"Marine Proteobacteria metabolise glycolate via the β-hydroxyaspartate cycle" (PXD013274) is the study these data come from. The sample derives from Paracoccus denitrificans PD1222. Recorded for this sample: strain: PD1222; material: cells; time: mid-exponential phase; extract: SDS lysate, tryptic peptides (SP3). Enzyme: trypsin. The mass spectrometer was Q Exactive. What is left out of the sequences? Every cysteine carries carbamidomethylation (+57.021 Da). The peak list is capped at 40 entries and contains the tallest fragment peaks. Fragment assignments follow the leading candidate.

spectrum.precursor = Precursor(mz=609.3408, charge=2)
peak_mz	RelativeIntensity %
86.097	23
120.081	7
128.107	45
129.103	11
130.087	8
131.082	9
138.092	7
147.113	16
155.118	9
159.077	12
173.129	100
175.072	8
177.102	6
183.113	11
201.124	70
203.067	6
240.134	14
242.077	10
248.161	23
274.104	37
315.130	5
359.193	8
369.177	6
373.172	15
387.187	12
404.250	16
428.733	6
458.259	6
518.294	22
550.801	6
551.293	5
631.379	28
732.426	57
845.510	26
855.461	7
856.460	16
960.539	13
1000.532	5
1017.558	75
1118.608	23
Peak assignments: 147.113 y1, 248.161 y2, 404.250 y4, 518.294 y5, 631.379 y6, 732.426 y7, 845.510 y8, 960.539 y9, 1017.558 y10, 1118.608 y11, 201.124 b2, 373.172 b4, 129.103 y1-H2O, 130.087 y1-NH3, 1000.532 y10-NH3, 550.801 y11-H2O^2+, 551.293 y11-NH3^2+, 183.113 b2-H2O, 240.134 b3-H2O, 173.129 a2, 131.082 internal TG-CO, 159.077 internal TG, 274.104 internal TGD, 387.187 internal TGDL, 86.097 immonium L/I
Sequence: VTGDLTLNGVTK
Est. probability: 0.99
Elemental formula: C52H92N14O19
Monoisotopic mass: 1216.6663 Da
Precursor error: +0.6 ppm
Bonds covered: 10 of 11
From protein: YceI family protein (Pden_0892, A1B0F9)
Residues: 122-133
Taxon: Paracoccus denitrificans
Observed mass: 1216.667 Da
Stretches of unproven order: G9-V10